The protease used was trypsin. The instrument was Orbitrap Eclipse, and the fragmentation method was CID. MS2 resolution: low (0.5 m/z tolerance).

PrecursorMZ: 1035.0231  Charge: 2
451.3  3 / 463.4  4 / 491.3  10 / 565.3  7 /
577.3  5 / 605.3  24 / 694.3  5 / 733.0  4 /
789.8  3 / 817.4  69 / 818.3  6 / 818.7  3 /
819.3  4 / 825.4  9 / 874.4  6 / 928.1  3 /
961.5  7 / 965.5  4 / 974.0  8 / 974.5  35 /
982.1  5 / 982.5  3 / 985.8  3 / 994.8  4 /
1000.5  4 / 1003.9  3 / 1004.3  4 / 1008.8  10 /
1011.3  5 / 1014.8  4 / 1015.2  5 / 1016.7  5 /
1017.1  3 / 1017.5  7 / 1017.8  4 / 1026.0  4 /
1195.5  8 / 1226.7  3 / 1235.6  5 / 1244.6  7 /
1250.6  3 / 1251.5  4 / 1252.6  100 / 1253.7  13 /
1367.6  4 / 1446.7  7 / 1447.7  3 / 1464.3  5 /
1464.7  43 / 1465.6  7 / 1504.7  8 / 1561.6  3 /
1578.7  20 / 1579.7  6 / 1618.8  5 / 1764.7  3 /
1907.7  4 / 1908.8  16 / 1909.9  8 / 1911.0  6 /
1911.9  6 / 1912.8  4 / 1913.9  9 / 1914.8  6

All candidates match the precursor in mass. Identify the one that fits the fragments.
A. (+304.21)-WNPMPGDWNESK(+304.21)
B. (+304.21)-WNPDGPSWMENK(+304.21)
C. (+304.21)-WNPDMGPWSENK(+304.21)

B, namely (+304.21)-WNPDGPSWMENK(+304.21). The matched b and y ions number 9 for A, 19 for B and 14 for C.

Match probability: 0.99
Ions assigned: 451.3 [y1] | 463.4 [a1] | 491.3 [b1] | 565.3 [y2] | 577.3 [a2] | 605.3 [b2] | 694.3 [y3] | 733.0 [y10^2] | 789.8 [y11^2] | 817.4 [b4] | 818.3 [b4+i] | 825.4 [y4] | 874.4 [b5] | 1026.0 [parent-H2O^2] | 1195.5 [y7] | 1226.7 [b8-H2O] | 1235.6 [y8-NH3] | 1244.6 [b8] | 1252.6 [y8] | 1253.7 [y8+i] | 1367.6 [y9] | 1446.7 [y10-H2O] | 1464.7 [y10] | 1465.6 [y10+i] | 1504.7 [b10] | 1561.6 [y11-NH3] | 1578.7 [y11] | 1579.7 [y11+i] | 1618.8 [b11]